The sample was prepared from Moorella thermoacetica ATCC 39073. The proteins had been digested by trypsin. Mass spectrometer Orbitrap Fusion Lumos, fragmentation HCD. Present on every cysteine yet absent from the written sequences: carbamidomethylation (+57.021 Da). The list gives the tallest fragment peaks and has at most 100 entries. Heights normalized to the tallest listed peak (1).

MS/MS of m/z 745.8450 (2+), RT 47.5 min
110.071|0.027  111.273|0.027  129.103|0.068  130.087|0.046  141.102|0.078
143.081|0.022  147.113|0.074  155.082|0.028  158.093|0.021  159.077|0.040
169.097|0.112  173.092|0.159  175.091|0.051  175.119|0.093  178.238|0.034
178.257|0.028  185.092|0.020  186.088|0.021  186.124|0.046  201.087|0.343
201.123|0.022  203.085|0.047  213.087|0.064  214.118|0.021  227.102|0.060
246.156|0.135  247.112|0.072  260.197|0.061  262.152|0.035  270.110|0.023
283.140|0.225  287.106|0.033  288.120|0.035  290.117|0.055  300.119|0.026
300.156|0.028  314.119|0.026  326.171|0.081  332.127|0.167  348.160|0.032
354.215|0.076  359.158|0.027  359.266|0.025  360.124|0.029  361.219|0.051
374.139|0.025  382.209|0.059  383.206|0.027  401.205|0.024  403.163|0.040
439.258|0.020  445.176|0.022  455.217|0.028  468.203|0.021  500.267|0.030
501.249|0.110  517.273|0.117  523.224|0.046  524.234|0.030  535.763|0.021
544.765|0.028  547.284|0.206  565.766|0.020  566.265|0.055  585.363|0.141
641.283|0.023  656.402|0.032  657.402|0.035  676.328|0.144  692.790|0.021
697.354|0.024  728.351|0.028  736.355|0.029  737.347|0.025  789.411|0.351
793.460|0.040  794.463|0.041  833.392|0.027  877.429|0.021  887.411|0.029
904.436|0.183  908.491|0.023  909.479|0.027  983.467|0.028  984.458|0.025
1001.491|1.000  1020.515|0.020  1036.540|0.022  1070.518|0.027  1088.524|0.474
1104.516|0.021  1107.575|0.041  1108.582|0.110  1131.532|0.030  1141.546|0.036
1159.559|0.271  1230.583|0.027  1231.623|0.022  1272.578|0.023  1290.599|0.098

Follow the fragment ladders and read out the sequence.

Given a precursor m/z of 745.8450 and a charge of 2+, the neutral mass equals 1489.675 Da.

Series: y; read from: C-terminus; start: water plus a proton (19.018):
y1 175.119: +156.101 = R
y2 262.152: +87.033 = S
y3 361.219: +99.067 = V
y? 547.284: +186.065 = a gap that fits W, or A + D, or E + G (order open)
y? 676.328: +129.044 = E
y? 789.411: +113.083 = L/I
y? 904.436: +115.025 = D
y? 1001.491: +97.055 = P
y? 1088.524: +87.033 = S
y? 1159.559: +71.035 = A
y? 1290.599: +131.040 = M
Gap from the last y ion to MH+: 200.08 = a gap that fits A + E (order open)

b ladder from the N-terminus, baseline proton = 1.007:
b2 201.087: +200.080 = a gap that fits A + E (order open)
b3 332.127: +131.040 = M
b4 403.163: +71.036 = A

From these steps alone: {200.080}MASPDLE{186.065}VSR. Leu and Ile weigh the same, so both are written L.

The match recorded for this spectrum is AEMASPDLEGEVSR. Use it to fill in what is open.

200.080 = AE (calculated 200.080)
186.065 = GE (calculated 186.064)
The whole peptide comes to 1489.672 Da, against 1489.675 measured.

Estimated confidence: 99%
Identified fragments: 175.119 -> y1, 262.152 -> y2, 361.219 -> y3, 547.284 -> y5, 676.328 -> y6, 789.411 -> y7, 904.436 -> y8, 1001.491 -> y9, 501.249 -> y9++, 1088.524 -> y10, 544.765 -> y10++, 1159.559 -> y11, 1290.599 -> y12, 201.087 -> b2, 332.127 -> b3, 403.163 -> b4, 158.093 -> y1-NH3, 887.411 -> y8-NH3, 984.458 -> y9-NH3, 1070.518 -> y10-H2O, 535.763 -> y10-H2O++, 1141.546 -> y11-H2O, 314.119 -> b3-H2O, 173.092 -> a2, 159.077 -> AS internal, 175.091 -> MA-CO internal, 185.092 -> SP internal, 203.085 -> MA internal, 213.087 -> PD internal, 290.117 -> MAS internal, 300.119 -> SPD internal, 300.156 -> LEG internal, 326.171 -> PDL internal, 455.217 -> PDLE internal, 641.283 -> PDLEGE internal